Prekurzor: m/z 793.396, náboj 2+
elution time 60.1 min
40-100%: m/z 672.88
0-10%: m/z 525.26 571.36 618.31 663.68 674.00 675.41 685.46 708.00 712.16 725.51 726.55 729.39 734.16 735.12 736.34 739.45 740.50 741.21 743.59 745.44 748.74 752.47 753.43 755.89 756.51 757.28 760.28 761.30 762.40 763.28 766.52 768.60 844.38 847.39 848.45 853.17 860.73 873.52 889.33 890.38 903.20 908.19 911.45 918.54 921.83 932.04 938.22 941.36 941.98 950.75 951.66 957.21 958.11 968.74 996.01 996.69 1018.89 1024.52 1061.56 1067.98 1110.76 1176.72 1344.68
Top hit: GAIPWGN(+0.98)DVGPLSSSK [0.70]
Annotated peaks:
675.41 → y7
1061.56 → y11
1344.68 → y13 +PW
672.88 → y13++
729.39 → y14++ +I
911.45 → b9

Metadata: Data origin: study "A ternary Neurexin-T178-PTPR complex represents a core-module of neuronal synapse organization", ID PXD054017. Species in the dataset: Mus musculus and Rattus norvegicus. Sample conditions: material: brain membrane fraction; treatment: affinity purification with anti-NRX3; method: Orbitrap Elite, CID top10. The peptides come from proteins digested with trypsin. Peptides were fragmented with CID. Expect fragment mass errors of up to 0.5 m/z.